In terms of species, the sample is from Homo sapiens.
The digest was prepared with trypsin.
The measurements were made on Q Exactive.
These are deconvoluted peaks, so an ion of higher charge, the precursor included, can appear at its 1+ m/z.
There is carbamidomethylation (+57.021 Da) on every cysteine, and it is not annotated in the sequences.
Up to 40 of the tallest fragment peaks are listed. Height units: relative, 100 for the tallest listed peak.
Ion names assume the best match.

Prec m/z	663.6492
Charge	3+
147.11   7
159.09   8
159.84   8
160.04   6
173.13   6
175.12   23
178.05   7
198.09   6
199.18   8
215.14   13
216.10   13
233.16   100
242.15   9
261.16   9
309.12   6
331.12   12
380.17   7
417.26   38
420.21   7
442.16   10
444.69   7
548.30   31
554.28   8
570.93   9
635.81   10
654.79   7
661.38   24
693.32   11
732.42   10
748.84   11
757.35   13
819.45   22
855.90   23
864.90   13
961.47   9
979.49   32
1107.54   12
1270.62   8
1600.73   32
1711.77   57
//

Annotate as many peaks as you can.
y1 (147.11) | internal-QS-H2O (198.09) | internal-QS (216.10) | a2 (233.16) | internal-IQ (242.15) | b2 (261.16) | internal-SQD (331.12) | y4 (417.26) | y5 (548.30) | y10^2 (554.28) | y11^2 (635.81) | y6 (661.38) | y12^2 (693.32) | y7 (732.42) | y13-NH3^2 (748.84) | y13^2 (757.35) | y8 (819.45) | y15-H2O^2 (855.90) | y15^2 (864.90) | y9-H2O (961.47) | y9 (979.49) | y10 (1107.54) | y11 (1270.62) | y14 (1600.73) | y15-NH3 (1711.77)

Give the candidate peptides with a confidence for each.
FIQSQDYQCSALMGGRK
Chance of being right: 0.99

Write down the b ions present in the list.
b2.

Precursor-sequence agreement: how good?
By calculation the m/z is 663.6487, which means an error of +0.7 ppm.

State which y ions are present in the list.
y1, y4, y5, y6, y7, y8, y9, y10, y11, y12, y13, y14 and y15.

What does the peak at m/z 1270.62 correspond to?
Ion y11 is the peak at m/z 1270.62: the last 11 residues (YQCSALMGGRK), charge 1+.